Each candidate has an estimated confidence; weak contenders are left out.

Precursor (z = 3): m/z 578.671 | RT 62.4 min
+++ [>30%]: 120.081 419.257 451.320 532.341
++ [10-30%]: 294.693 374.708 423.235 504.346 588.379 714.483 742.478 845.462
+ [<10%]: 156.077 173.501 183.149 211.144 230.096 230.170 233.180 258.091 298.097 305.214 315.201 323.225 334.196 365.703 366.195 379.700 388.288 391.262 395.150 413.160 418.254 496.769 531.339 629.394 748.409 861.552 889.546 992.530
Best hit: [TMTpro]-NIPIFPC[Carbamidomethyl]HK[TMTpro] (0.99)
Mods: a TMTpro tag on the N-terminus, carbamidomethylation on C7 and a TMTpro tag on K9; Molecular formula: C68[13C]14H130N16[15N]4O18S; Calculated monoisotopic mass: 1732.9944 Da; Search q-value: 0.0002; Order not shown by the fragments: none
Labelled peaks: [(120.081, "imm F"), (183.149, "int IP-CO"), (211.144, "int IP"), (230.096, "int PC[Carbamidomethyl]-CO"), (258.091, "int PC[Carbamidomethyl]"), (294.693, "y2^2+"), (298.097, "int C[Carbamidomethyl]H"), (305.214, "whole tag"), (366.195, "y3-NH3^2+"), (374.708, "y3^2+"), (391.262, "a1"), (395.150, "int PC[Carbamidomethyl]H"), (419.257, "b1"), (423.235, "y4^2+"), (451.320, "y1"), (496.769, "y5^2+"), (504.346, "a2"), (532.341, "b2"), (588.379, "y2"), (629.394, "b3"), (714.483, "a4"), (742.478, "b4"), (748.409, "y3"), (845.462, "y4"), (861.552, "a5"), (889.546, "b5"), (992.530, "y5")]

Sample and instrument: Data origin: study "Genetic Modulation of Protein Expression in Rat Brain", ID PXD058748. The sample was prepared from Rattus norvegicus. The sample: material: whole brain. Digestion enzyme: trypsin. Instrument used: Orbitrap Fusion. Fragmentation used: HCD.